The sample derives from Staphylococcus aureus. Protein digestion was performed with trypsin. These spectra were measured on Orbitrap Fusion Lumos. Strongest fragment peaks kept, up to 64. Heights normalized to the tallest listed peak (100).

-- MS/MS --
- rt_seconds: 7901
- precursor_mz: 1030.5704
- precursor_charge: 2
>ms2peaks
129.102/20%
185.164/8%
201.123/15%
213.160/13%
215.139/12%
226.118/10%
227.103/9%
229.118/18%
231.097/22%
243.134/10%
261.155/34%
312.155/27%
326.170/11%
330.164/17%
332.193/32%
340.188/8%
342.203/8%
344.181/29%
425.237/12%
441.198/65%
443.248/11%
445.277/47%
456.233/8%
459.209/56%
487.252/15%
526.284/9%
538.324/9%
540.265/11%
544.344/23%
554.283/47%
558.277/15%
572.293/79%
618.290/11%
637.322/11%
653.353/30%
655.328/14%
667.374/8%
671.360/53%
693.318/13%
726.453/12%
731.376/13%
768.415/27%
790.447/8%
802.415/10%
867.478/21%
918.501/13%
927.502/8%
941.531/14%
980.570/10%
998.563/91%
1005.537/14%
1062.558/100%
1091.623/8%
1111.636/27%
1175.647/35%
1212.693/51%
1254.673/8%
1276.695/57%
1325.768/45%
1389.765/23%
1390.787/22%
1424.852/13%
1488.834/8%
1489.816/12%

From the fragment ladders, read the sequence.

A precursor at m/z 1030.5704 with charge 2+ means a neutral mass of 2059.126 Da.

The y series goes from the C-terminus, and its starting value is water plus a proton (19.018):
y2 261.155: +242.137 = possibly E + L/I, or K + N (order not shown)
y3 332.193: +71.038 = A
y4 445.277: +113.084 = L/I
y5 544.344: +99.067 = V
y7 790.447: +246.103 = possibly M(+15.99) + V (order not shown)
y8 918.501: +128.054 = Q
y9 1005.537: +87.036 = S
y10 1062.558: +57.021 = G
y11 1175.647: +113.089 = L/I
y12 1276.695: +101.048 = T
y13 1389.765: +113.070 = L/I
y14 1488.834: +99.069 = V
Mass difference, last y ion to MH+: 571.30 = a gap, not read here

The b ions, taken from the N-terminus, build up from a proton (1.007):
b2 229.118: +228.111 = possibly D + L/I, or E + V, or M + P (order not shown)
b3 330.164: +101.046 = T
b4 459.209: +129.045 = E
b5 572.293: +113.084 = L/I
b6 671.360: +99.067 = V
b ion 998.563: +327.203 = a gap, not read here

Sequence with mass gaps: {228.111}TELVLTLGSQ{246.103}VLA{242.137}. Leu and Ile weigh the same, so both are written L.

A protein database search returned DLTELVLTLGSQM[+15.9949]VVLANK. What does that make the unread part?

228.111: DL, 228.111 by calculation
246.103: M[+15.9949]V, 246.104 by calculation
242.137: NK, 242.138 by calculation
Whole peptide: calculated 2059.123 Da, measured 2059.126.

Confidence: 99%
Ion assignments:
y10	1062.558
b9	998.563
b5	572.293
b4-18	441.198
y12	1276.695
b4	459.209
b6	671.360
y12-64	1212.693
y4	445.277
b5-18	554.283
y13-64	1325.768
y11	1175.647
y2	261.155
y3	332.193
b6-18	653.353
internal-LTE	344.181
b3-18	312.155
y13	1389.765
y5	544.344
internal-TE	231.097
b8-18	867.478
y1-18	129.102
b2	229.118
b3	330.164
a2	201.123
y9	1005.537
internal-LV	213.160
y8	918.501
y14-64	1424.852
y7-64	726.453
internal-LT	215.139
internal-TELV	443.248
internal-LTE-18	326.170
internal-EL	243.134
b9-18	980.570
internal-ELV	342.203
y7	790.447
internal-LV-28	185.164
y14	1488.834